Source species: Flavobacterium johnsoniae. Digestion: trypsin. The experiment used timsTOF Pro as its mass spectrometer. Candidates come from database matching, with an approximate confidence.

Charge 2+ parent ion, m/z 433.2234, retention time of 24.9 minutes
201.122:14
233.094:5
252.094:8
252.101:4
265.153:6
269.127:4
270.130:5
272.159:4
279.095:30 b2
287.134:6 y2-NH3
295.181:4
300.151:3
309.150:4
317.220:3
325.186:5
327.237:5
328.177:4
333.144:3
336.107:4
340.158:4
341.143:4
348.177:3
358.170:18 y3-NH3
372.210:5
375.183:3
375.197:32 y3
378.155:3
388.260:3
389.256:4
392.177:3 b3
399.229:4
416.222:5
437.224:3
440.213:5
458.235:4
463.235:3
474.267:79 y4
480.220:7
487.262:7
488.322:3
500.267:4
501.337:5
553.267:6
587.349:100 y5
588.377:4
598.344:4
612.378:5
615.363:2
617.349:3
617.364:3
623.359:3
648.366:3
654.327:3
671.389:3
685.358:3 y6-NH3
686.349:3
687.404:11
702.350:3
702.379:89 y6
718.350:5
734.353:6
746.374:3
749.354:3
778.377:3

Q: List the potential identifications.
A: YDIVAER (confidence 95%)

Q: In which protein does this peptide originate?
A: oxoglutarate dehydrogenase (succinyl-transferring) (SAMN05444388_101694, A0A1M6QCM0), residues 819 to 825.

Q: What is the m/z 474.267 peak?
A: At m/z 474.267: y4, corresponding to the last 4 residues (VAER), charge 1+.

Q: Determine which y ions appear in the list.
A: y3, y4, y5 and y6.

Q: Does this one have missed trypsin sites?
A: There are none.